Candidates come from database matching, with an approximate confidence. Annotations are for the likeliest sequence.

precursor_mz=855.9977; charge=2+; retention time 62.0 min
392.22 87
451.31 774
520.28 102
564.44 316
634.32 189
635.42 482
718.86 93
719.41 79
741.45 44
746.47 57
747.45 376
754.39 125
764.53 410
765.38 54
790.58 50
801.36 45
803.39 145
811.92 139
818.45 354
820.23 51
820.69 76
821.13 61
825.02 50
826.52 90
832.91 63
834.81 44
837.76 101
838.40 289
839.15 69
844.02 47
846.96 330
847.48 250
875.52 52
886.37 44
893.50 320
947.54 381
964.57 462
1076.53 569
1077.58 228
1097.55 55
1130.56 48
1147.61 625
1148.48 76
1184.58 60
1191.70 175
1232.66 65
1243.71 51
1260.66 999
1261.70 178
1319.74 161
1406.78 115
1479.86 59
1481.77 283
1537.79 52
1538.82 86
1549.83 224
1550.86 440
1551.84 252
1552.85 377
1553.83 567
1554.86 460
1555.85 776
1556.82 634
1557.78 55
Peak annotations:
* 451.31 = y1
* 564.44 = y2
* 635.42 = y3
* 764.53 = y4
* 893.50 = y5
* 964.57 = y6
* 1191.70 = y8
* 1319.74 = y9
* 392.22 = b1
* 520.28 = b2
* 634.32 = b3
* 747.45 = b4
* 818.45 = b5
* 947.54 = b6
* 1076.53 = b7
* 1147.61 = b8
* 1260.66 = b9
* 746.47 = y4-H2O
* 875.52 = y5-H2O
* 801.36 = b5-NH3
* 1130.56 = b8-NH3
* 1243.71 = b9-NH3
* 719.41 = a4
* 1232.66 = a9
* 846.96 = prec-H2O(2+)
* 765.38 = y4 M+1
* 1148.48 = b8 M+1
* 1261.70 = b9 M+1
Proposed peptide: [TMTpro]-SQNLAEEAIK[TMTpro] - 99%
Mods: a TMTpro tag on the N-terminus and a TMTpro tag on K10; Chemical formula: C62[13C]14H129N15[15N]4O24; Monoisotopic mass: 1709.9809 Da; Explained intensity: 54%; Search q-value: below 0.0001; Observed mass: 1709.981 Da; Residues whose order the peaks leave open: none

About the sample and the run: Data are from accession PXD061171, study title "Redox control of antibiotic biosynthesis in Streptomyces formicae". The sample derives from Streptomyces formicae. enzyme=trypsin. The spectra come from Orbitrap Eclipse, and fragmentation was by CID. Fragments were measured at unit resolution, so match them within 0.5 m/z.